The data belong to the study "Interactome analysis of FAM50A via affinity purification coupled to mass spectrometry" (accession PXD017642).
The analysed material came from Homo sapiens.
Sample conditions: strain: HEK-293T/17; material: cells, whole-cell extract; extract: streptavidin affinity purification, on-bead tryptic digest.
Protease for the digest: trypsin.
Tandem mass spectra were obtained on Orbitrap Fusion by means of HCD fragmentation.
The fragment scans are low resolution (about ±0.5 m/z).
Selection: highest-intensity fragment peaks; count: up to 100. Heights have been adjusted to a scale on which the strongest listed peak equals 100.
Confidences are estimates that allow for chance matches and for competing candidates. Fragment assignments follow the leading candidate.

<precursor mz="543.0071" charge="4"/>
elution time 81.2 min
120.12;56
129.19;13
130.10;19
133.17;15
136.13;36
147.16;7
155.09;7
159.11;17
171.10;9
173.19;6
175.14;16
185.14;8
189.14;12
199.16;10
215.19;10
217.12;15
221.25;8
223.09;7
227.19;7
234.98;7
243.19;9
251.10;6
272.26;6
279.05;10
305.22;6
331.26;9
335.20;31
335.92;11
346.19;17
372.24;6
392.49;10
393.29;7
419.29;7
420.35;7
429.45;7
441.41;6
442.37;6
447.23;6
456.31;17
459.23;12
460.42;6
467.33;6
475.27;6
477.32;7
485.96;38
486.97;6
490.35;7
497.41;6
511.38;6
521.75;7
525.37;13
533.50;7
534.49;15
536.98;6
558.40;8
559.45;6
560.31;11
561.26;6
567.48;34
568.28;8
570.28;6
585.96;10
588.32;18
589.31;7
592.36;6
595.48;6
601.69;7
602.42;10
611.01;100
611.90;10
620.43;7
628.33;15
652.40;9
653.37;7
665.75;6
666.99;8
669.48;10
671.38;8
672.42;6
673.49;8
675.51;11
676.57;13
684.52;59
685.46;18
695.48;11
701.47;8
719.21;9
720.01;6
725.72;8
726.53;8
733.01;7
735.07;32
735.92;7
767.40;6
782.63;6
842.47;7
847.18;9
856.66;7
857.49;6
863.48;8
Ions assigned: 611.01 is y10^2+, 684.52 is y11^2+, 120.12 is F immonium, 485.96 is y8^2+, 136.13 is Y immonium, 567.48 is y9^2+, 735.07 is y12^2+, 335.20 is y6^2+, 588.32 is b5, 159.11 is W immonium, 346.19 is b3, 175.14 is y1, 217.12 is b2, 525.37 is y4, 189.14 is a2, 459.23 is b4, 560.31 is a5, 199.16 is b2-H2O, 669.48 is y6, 652.40 is y6-NH3, 331.26 is y2, 701.47 is b6, 589.31 is b5 isotope, 570.28 is b5-H2O, 767.40 is y7-NH3
Candidate: SEEIEITFSYWDGSGHRR, 99%
Mods: none; Chemical formula: C95H137N27O32; Calculated monoisotopic mass: 2167.9923 Da; Matched intensity: 49%; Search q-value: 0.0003; Neutral mass: 2167.999 Da; Residues the ladder does not order: S1-E2, W11-D12, G13-S14, G15-H16